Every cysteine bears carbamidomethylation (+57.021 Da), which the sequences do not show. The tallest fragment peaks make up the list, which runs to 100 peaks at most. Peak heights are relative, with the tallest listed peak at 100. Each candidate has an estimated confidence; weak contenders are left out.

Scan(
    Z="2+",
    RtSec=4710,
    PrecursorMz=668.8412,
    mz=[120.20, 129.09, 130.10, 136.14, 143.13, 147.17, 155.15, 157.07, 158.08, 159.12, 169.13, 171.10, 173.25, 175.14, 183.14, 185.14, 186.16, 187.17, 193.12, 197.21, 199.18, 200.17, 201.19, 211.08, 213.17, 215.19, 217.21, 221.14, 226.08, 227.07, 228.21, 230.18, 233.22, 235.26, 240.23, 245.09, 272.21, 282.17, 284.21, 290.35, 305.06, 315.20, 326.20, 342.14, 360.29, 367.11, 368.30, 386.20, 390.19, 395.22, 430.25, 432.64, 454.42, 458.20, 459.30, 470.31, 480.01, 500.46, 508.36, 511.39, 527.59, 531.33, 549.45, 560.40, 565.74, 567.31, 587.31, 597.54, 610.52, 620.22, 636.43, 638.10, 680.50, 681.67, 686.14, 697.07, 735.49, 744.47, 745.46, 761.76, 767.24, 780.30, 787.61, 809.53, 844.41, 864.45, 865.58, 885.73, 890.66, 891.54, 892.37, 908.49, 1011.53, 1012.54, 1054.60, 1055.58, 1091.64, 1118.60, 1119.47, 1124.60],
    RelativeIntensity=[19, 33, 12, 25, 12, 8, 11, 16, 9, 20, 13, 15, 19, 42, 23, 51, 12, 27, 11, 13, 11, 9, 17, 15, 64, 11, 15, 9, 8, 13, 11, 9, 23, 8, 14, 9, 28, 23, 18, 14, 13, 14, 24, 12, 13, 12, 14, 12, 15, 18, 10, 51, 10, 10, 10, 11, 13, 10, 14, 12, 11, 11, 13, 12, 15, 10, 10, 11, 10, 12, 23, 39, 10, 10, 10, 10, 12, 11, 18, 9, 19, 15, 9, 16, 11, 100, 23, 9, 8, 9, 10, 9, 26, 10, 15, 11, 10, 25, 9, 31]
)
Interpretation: LVLFPEATMCR (confidence 0.99)
PTMs: only the fixed ones
Elemental formula: C59H97N15O16S2
Calculated monoisotopic mass: 1335.6679 Da
Cleavages seen: 7 of 10
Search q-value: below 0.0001
Observed mass: 1335.668 Da
Order not fixed by the main ion series: L1-V2, T8-C10
Peak identities:
120.20 Imm-F
175.14 y1
185.14 a2
213.17 b2
326.20 b3
432.64 y7^2+
567.31 y4
638.10 y5
767.24 y6
864.45 y7
865.58 y7 isotope
1011.53 y8
1012.54 y8 isotope
1124.60 y9

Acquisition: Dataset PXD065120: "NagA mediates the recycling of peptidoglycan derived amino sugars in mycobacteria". Organism of origin: Mycolicibacterium smegmatis. The sample: material: whole cells; medium: Middlebrook 7H9; time: mid-exponential phase (OD600 0.8); genotype: wild type. Proteolytic enzyme: trypsin. The spectra were recorded on Orbitrap Fusion. Low-resolution MS/MS; allow 0.5 m/z on fragment masses.